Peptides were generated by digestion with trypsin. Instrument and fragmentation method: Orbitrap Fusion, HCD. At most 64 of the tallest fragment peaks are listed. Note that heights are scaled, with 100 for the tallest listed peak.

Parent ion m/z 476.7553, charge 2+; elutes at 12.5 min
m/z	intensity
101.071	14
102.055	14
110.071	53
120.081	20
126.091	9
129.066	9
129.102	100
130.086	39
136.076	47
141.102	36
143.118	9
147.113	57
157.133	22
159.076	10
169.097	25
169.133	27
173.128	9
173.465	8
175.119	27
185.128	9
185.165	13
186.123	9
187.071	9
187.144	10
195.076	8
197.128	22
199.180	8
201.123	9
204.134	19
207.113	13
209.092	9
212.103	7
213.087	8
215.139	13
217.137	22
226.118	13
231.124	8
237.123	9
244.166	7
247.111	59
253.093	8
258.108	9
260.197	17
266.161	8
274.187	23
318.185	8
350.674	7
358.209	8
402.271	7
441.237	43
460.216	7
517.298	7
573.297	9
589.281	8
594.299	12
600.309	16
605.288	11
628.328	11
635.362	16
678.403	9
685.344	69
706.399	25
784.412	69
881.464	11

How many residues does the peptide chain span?
9 residues in total.

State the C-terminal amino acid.
Methionine (M)

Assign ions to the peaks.
101.071 imm. Q
141.102 a2
169.097 b2
247.111 y2
441.237 y8²⁺
628.328 y5
635.362 int. PVGRPQ
678.403 a7
685.344 y6
706.399 b7
784.412 y7
881.464 y8

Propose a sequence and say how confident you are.
APVGRPQPM
Estimated confidence: 0.98

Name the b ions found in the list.
b2 and b7.

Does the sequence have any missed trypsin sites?
None present.